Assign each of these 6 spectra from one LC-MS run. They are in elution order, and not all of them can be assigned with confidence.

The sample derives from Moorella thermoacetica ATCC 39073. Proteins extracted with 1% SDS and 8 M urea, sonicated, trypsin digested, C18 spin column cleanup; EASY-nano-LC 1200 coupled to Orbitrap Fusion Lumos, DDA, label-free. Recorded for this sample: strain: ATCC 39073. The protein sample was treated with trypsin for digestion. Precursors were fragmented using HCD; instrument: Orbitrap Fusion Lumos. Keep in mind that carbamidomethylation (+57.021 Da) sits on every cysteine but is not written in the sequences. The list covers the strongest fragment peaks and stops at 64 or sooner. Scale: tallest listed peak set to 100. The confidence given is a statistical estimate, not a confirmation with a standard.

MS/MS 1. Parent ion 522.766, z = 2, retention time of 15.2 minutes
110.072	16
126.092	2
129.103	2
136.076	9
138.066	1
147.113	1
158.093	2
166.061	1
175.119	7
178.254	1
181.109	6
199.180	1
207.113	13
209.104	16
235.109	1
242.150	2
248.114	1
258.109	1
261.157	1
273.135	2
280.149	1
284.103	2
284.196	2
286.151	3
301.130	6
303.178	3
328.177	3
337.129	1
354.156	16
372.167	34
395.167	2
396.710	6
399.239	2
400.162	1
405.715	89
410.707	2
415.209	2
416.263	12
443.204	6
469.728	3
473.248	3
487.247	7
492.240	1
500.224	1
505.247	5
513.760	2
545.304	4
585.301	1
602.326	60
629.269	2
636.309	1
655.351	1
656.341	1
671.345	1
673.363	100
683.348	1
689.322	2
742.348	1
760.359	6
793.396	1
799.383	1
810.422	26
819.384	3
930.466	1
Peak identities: Imm-H = 110.072; Imm-Y = 136.076; y1-NH3 = 158.093; y1 = 175.119; a2 = 181.109; b2 = 209.104; b3-H2O = 248.114; y8^2 = 487.247; precursor-H2O^2 = 513.760; b7 = 799.383; y7-NH3 = 819.384
Plausible peptides:
- AHGLYEQAR, tentative

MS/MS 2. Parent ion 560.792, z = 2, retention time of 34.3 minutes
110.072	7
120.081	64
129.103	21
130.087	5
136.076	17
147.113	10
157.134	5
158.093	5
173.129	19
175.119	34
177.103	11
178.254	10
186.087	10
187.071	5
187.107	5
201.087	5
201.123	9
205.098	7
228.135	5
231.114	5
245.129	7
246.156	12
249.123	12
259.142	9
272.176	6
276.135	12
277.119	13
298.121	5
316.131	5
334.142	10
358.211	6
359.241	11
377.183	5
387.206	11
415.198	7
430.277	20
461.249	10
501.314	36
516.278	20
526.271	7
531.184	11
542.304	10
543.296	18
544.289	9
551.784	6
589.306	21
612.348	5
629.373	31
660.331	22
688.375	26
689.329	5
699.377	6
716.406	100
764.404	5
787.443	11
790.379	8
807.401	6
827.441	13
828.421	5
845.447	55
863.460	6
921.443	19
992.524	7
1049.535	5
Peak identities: Imm-F = 120.081; y1-NH3 = 158.093; y1 = 175.119; int(GF-CO) = 177.103; int(GF) = 205.098; y2 = 246.156; int(FE-CO) = 249.123; b3 = 276.135; int(FE) = 277.119; y3 = 359.241; y4 = 430.277; y5 = 501.314; precursor-H2O^2 = 551.784; y6-NH3 = 612.348; y6 = 629.373; y7-NH3 = 699.377; y7 = 716.406; y8-H2O = 827.441; y8-NH3 = 828.421; y8 = 845.447; y9 = 992.524; y10 = 1049.535
Plausible peptides:
- AGFESQAALAR, confident
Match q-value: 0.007
Protein match: Transcriptional regulator, XRE family (Moth_0300, Q2RLQ5)
Position in protein: 17-27
Taxon: Moorella thermoacetica
Further peaks fit a co-eluting peptide: EGFVVQAGTGR [z=2] - b2 = 187.071; b3 = 334.142; y5 = 461.249; y6 = 589.306; y7 = 688.375; y8 = 787.443

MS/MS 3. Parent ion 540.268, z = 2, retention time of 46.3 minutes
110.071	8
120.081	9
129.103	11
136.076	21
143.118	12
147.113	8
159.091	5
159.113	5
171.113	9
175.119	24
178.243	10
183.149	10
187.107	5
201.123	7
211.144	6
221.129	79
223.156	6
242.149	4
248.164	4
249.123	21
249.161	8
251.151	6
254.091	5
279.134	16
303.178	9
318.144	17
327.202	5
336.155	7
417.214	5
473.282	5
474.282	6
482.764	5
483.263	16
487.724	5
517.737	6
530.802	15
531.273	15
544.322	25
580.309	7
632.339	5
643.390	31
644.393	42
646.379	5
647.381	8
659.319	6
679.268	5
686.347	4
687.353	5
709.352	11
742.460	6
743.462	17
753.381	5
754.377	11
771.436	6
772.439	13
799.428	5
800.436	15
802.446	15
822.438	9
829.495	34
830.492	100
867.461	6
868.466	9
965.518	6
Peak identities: Imm-Y = 136.076; y1 = 175.119; precursor-H2O^2 = 531.273; y4 = 580.309; y5 = 709.352; y6 = 822.438
Plausible peptides:
- QELEELYR, tentative
Further peaks fit a co-eluting peptide: TFSVVAQAVR [z=2] - b2 = 249.123; b3 = 336.155; y4 = 473.282; y5 = 544.322; y6 = 643.390; y7 = 742.460; y8 = 829.495

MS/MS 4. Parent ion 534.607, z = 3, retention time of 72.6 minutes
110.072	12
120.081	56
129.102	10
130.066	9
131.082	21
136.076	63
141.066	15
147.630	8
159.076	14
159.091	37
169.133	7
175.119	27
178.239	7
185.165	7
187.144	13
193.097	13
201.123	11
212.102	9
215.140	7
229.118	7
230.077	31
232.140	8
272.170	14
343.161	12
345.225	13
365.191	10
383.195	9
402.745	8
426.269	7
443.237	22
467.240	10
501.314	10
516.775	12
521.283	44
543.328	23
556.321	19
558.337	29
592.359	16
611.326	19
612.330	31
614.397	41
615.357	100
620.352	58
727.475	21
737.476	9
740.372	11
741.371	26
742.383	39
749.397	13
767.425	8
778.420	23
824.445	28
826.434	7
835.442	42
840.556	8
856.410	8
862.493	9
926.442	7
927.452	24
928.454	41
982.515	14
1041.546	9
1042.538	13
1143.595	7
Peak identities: none
Plausible peptides: unassigned
Several fragments fit a peptide of similar m/z: HGGIVGVFGYGGGVIGR [z=3] - y1 = 175.119; y2 = 232.140; y3 = 345.225; b4 = 365.191; y5 = 501.314; b6 = 521.283; y6 = 558.337; y7 = 615.357; b7 = 620.352; b8 = 767.425; y8 = 778.420; b9 = 824.445; y9 = 835.442; y10 = 982.515

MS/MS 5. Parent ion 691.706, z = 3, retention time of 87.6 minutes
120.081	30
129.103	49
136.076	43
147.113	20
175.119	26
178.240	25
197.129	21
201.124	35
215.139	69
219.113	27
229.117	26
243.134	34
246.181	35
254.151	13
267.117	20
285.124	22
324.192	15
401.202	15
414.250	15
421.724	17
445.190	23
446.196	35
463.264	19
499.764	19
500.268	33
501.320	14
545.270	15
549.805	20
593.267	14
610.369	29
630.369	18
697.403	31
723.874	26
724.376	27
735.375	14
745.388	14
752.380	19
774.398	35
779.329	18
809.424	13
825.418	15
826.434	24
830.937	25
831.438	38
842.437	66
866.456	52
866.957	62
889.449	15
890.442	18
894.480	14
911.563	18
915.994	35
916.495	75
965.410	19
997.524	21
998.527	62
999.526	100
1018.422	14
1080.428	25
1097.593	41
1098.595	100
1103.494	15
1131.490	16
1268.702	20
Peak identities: Imm-F = 120.081; y1 = 175.119; y5 = 630.369; y16^2 = 866.957; y17^2 = 916.495
Plausible peptides:
- IGAVHNVVFGGFSASALRDR, tentative
- ELVIEALHM(ox)AITNRHPGR, doubtful
More than one peptide fits the precursor and some of the fragments.

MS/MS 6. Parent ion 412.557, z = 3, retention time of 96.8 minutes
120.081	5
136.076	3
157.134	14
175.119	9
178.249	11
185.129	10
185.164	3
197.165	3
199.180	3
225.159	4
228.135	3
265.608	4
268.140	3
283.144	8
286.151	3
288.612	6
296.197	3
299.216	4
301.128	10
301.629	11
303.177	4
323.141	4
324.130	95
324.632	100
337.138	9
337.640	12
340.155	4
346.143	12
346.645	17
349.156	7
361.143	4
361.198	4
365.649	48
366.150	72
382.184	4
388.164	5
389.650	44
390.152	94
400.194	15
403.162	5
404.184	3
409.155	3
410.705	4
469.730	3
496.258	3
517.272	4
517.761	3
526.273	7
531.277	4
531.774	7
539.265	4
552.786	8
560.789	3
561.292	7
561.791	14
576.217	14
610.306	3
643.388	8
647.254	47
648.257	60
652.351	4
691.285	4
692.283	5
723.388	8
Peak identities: none
Plausible peptides: unidentified